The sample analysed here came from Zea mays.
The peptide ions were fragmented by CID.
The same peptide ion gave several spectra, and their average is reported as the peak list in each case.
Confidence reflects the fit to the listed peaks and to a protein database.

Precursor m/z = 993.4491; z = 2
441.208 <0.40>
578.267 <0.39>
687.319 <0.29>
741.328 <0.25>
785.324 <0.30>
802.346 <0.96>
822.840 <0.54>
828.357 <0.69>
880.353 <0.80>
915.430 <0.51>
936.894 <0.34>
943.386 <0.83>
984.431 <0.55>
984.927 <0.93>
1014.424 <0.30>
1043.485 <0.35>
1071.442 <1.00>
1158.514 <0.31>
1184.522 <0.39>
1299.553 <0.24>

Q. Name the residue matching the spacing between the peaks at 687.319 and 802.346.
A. The peaks are 115.027 apart, matching aspartate (D) with residue mass 115.027.

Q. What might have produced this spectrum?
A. ILDGSNSDIGAN(deam)SYHMYK 0.99

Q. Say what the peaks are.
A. 441.21 (y3) | 578.27 (y4) | 741.33 (y5) | 828.36 (y6) | 943.39 (y7) | 1014.42 (y8) | 1071.44 (y9) | 1184.52 (y10) | 1299.55 (y11) | 822.84 (y15++) | 880.35 (y16++) | 936.89 (y17++) | 687.32 (b7) | 802.35 (b8) | 915.43 (b9) | 1043.49 (b11) | 1158.51 (b12) | 785.32 (b8-NH3) | 984.43 (p-H2O++) | 984.93 (p-NH3++)

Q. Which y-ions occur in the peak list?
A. y3, y4, y5, y6, y7, y8, y9, y10, y11, y15, y16 and y17.

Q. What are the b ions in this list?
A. b7, b8, b9, b11 and b12.

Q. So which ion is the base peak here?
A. The peak at m/z 1071.442 is the ion y9, which here means the last 9 residues (GANSYHMYK), charge 1+.

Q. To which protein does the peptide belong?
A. 4-hydroxy-7-methoxy-3-oxo-3,4-dihydro-2H-1,4-benzoxazin-2-yl glucoside beta-D-glucosidase 1, chloroplastic (GLU1, P49235), residues 118 to 135.